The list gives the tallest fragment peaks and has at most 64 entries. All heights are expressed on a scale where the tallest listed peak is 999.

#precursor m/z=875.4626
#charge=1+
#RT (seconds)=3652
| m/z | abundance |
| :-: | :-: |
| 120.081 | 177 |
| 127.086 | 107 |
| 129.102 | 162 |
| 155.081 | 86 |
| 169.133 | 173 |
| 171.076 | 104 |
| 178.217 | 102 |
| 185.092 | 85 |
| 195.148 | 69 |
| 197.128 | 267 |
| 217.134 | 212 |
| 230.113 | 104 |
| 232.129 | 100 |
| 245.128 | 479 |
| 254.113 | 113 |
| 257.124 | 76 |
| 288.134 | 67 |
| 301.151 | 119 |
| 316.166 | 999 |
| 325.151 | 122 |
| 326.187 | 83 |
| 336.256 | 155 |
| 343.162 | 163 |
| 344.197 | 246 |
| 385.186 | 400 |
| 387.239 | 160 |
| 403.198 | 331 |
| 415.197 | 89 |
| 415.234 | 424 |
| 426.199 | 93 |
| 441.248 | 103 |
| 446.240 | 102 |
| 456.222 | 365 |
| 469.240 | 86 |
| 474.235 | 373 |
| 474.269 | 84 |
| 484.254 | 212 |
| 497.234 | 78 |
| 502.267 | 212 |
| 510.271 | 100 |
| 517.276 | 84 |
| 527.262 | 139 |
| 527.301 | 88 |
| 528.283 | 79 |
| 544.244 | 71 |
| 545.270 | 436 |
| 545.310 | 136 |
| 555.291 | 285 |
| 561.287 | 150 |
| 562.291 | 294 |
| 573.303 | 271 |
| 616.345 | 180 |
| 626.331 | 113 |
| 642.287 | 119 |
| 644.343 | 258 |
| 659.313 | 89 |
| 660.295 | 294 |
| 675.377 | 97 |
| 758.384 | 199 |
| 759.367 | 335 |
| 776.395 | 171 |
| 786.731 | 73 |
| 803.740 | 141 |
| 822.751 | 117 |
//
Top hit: VPFASAANV
Posterior probability: 0.99
Mods: none; Chemical formula: C40H62N10O12; Calculated monoisotopic mass: 874.4549 Da; Mass error: +0.5 ppm; Share of listed intensity explained: 55%; Protein match: Complement component C1q receptor (CD93, Q9NPY3); Protein positions: 215-223
Marked peaks: 120.081 imm F, 169.133 a2, 197.128 b2, 230.113 int. ASA, 232.129 y2, 257.124 int. AAN, 301.151 int. ASAA, 316.166 int. PFA, 344.197 b3, 387.239 a4, 403.198 int. PFAS, 415.234 b4, 474.235 int. PFASA, 474.269 a5, 484.254 b5-H2O, 502.267 b5, 545.270 int. PFASAA, 545.310 a6, 555.291 b6-H2O, 573.303 b6, 616.345 a7, 626.331 b7-H2O, 644.343 b7, 758.384 b8, 759.367 y8-NH3, 776.395 y8

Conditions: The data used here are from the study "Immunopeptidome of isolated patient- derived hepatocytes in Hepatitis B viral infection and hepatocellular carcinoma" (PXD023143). The sample was obtained from Homo sapiens. Recorded for this sample: extract: HLA-I bound peptides (immunoprecipitation). Take into account that no protease digestion was applied to these peptides. Recorded with HCD fragmentation (instrument: Orbitrap Fusion Lumos).